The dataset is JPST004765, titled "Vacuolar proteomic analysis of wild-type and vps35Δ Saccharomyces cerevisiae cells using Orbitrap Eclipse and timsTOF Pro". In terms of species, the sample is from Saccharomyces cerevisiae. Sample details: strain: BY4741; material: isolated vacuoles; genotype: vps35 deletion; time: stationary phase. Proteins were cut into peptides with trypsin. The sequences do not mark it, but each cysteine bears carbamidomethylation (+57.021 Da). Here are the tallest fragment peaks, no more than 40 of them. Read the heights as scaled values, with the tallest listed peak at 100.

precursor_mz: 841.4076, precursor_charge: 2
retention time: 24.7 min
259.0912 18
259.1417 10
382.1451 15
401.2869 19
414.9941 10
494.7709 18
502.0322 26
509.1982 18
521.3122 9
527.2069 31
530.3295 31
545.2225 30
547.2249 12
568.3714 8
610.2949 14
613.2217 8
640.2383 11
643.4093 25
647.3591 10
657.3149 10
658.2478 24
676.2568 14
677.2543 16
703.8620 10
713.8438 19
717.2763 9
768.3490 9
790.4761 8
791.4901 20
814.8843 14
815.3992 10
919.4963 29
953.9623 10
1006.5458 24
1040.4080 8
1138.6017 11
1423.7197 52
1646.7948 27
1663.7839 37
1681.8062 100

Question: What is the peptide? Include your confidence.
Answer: EEQGTMSEFIELLR
Assignment confidence: 99%
Other possibilities: none in contention

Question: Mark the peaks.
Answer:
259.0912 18 b2
259.1417 10 none
382.1451 15 none
401.2869 19 y3
414.9941 10 none
494.7709 18 y8-H2O++
502.0322 26 none
509.1982 18 none
521.3122 9 none
527.2069 31 b5-H2O
530.3295 31 y4
545.2225 30 b5
547.2249 12 none
568.3714 8 none
610.2949 14 none
613.2217 8 none
640.2383 11 none
643.4093 25 y5
647.3591 10 none
657.3149 10 none
658.2478 24 b6-H2O
676.2568 14 b6
677.2543 16 none
703.8620 10 y12-NH3++
713.8438 19 none
717.2763 9 none
768.3490 9 none
790.4761 8 y6
791.4901 20 none
814.8843 14 none
815.3992 10 none
919.4963 29 none
953.9623 10 none
1006.5458 24 y8
1040.4080 8 none
1138.6017 11 none
1423.7197 52 y12
1646.7948 27 none
1663.7839 37 none
1681.8062 100 p